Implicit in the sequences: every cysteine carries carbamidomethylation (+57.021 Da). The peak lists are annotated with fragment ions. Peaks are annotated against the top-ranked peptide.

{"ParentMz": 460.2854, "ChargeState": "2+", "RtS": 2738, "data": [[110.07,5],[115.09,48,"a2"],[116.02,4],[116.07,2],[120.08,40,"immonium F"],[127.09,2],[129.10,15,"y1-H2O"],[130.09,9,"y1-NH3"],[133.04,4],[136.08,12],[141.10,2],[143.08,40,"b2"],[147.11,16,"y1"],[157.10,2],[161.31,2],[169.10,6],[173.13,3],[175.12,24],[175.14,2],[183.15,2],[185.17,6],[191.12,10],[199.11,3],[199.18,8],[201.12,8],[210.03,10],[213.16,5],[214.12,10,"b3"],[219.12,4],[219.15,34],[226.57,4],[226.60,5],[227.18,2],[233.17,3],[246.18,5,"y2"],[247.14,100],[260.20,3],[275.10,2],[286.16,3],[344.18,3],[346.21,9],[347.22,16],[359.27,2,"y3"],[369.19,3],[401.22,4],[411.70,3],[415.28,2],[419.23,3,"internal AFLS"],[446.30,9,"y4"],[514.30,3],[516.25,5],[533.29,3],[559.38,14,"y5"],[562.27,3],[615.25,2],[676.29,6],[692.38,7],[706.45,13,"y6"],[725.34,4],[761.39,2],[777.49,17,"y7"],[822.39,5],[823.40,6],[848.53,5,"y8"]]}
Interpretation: AAAFLSLVK (near certain)
Modified residues: none | Chemical formula: C44H74N10O11 | Error: +2.6 ppm | Share of listed intensity explained: 40% | Bonds covered: 8 of 8 | Precursor neutral mass: 918.556 Da

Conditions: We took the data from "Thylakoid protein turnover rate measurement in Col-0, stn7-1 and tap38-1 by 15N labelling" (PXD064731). Taxonomy: Arabidopsis thaliana. The study asks how state transitions affect thylakoid protein turnover in Arabidopsis. In vivo 15N labelling was used to measure turnover rates in wild type Col-0 and in stn7-1 and tap38-1 knockout mutants, which are locked in State I and State II respectively. Only two wild-type runs, at labelling time points T0 and T1, are present here. Recorded for this sample: strain: Col-0; genotype: wild type; treatment: 15N metabolic labelling. The peptides come from proteins digested with trypsin. MS2 spectra: HCD, acquired on Orbitrap Exploris 240.